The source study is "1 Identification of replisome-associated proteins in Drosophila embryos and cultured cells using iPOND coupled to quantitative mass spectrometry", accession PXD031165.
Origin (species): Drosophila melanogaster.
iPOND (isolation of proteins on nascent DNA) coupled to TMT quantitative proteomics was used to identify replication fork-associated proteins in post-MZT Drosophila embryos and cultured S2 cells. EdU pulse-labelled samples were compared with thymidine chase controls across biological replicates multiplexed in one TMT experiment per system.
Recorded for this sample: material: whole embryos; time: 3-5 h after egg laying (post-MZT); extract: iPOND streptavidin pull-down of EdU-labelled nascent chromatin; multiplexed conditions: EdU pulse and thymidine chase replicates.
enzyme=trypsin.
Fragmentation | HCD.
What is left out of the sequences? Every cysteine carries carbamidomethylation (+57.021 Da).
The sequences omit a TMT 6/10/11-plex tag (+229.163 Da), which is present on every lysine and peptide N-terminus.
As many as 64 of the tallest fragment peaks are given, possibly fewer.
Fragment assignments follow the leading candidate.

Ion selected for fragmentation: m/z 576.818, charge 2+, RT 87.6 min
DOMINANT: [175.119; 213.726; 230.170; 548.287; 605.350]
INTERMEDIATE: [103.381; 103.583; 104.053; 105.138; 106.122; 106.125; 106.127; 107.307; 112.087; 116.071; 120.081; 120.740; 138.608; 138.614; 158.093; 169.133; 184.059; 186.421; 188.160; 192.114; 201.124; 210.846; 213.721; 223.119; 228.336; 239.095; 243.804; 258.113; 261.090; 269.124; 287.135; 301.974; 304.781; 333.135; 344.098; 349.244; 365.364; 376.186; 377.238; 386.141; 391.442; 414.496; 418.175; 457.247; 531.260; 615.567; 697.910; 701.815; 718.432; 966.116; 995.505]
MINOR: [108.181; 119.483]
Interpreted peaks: 175.119 = y1 +R, 548.287 = y4 +LME, 377.238 = b1 +F, 605.350 = b3 +LD, 718.432 = b4 +L, 158.093 = y1-NH3, 287.135 = y2-NH3, 418.175 = y3-NH3, 531.260 = y4-NH3, 349.244 = a1, 261.090 = int(ME), 104.053 = M immonium, 112.087 = R-NH3 immonium, 120.081 = F immonium, 230.170 = intact tag
Best match: FLDLMER
Conf.: 0.70